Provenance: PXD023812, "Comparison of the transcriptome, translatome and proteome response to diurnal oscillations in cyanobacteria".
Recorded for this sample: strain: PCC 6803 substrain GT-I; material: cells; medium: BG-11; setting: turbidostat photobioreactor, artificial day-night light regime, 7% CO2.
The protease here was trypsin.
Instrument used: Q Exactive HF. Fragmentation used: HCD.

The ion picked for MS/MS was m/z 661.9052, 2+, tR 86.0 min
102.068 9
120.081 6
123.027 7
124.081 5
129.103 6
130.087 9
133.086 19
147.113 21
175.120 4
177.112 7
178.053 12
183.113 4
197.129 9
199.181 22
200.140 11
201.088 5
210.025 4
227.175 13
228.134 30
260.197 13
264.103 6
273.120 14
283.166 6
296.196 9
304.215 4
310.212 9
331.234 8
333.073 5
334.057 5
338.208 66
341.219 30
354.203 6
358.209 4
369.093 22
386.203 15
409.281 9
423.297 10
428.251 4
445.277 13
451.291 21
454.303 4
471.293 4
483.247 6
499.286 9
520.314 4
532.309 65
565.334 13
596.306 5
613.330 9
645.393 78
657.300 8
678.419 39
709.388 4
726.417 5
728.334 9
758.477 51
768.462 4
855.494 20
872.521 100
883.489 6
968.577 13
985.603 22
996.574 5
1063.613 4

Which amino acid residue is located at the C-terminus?
Lysine, i.e. K.

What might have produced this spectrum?
(pyro)-QILLNLLSNAIK
ID confidence: very strong

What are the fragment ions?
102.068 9 n/a
120.081 6 n/a
123.027 7 n/a
124.081 5 n/a
129.103 6 y1-H2O
130.087 9 y1-NH3
133.086 19 n/a
147.113 21 y1
175.120 4 n/a
177.112 7 n/a
178.053 12 n/a
183.113 4 n/a
197.129 9 a2
199.181 22 internal IL-CO
200.140 11 internal LN-CO
201.088 5 n/a
210.025 4 n/a
227.175 13 internal IL
228.134 30 internal LN
260.197 13 y2
264.103 6 n/a
273.120 14 internal SNA
283.166 6 n/a
296.196 9 n/a
304.215 4 n/a
310.212 9 a3
331.234 8 y3
333.073 5 n/a
334.057 5 n/a
338.208 66 b3
341.219 30 internal LLN
354.203 6 n/a
358.209 4 n/a
369.093 22 n/a
386.203 15 internal LSNA
409.281 9 n/a
423.297 10 a4
428.251 4 y4-NH3
445.277 13 y4
451.291 21 b4
454.303 4 internal ILLN
471.293 4 n/a
483.247 6 n/a
499.286 9 n/a
520.314 4 n/a
532.309 65 y5
565.334 13 b5
596.306 5 n/a
613.330 9 n/a
645.393 78 y6
657.300 8 n/a
678.419 39 b6
709.388 4 n/a
726.417 5 n/a
728.334 9 n/a
758.477 51 y7
768.462 4 n/a
855.494 20 y8-NH3
872.521 100 y8
883.489 6 n/a
968.577 13 y9-NH3
985.603 22 y9
996.574 5 n/a
1063.613 4 b10

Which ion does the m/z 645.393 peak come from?
At m/z 645.393 the ion is y6, which denotes the last 6 residues (LSNAIK), charge 1+.

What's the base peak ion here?
Ion y8 is the peak at m/z 872.521: the last 8 residues (NLLSNAIK), charge 1+.

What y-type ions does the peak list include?
y1, y2, y3, y4, y5, y6, y7, y8 and y9.